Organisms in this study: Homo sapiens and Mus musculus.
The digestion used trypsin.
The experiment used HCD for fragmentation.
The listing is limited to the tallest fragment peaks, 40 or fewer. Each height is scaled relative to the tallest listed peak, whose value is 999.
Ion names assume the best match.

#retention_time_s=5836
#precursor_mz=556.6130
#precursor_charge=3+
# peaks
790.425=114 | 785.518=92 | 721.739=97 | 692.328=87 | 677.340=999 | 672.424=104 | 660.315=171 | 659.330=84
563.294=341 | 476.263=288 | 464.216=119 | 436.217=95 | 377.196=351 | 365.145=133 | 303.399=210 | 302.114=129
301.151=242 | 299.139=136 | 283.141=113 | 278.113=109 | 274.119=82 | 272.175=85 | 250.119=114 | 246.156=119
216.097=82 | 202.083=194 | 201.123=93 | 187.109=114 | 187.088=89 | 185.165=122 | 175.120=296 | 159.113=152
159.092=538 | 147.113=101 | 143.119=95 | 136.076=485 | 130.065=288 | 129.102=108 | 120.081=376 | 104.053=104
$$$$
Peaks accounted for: 175.120 -> y1 +R, 246.156 -> y2 +A, 377.196 -> y3 +M, 476.263 -> y4 +V, 563.294 -> y5 +S, 677.340 -> y6 +N, 790.425 -> y7 +I, 187.109 -> b2 +VS, 301.151 -> b3 +N, 464.216 -> b4 +Y, 692.328 -> b6 +ID, 659.330 -> y6-H2O, 660.315 -> y6-NH3, 283.141 -> b3-H2O, 159.113 -> a2, 436.217 -> a4, 202.083 -> internal-SN, 250.119 -> internal-NY-CO, 274.119 -> internal-DW-CO, 278.113 -> internal-NY, 302.114 -> internal-DW, 365.145 -> internal-SNY, 104.053 -> M immonium, 136.076 -> Y immonium, 159.092 -> W immonium
Putative peptide: VSNYIDWINSVMAR (99%)
Modified residues: none | Chemical formula: C74H114N20O22S | Monoisotopic mass: 1666.8137 Da | Error: +2.1 ppm | Explained intensity: 73% | Bond coverage: 11 of 13 | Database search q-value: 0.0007 | Species: Mus musculus | Order not shown by the fragments: V1-S2, I5-D6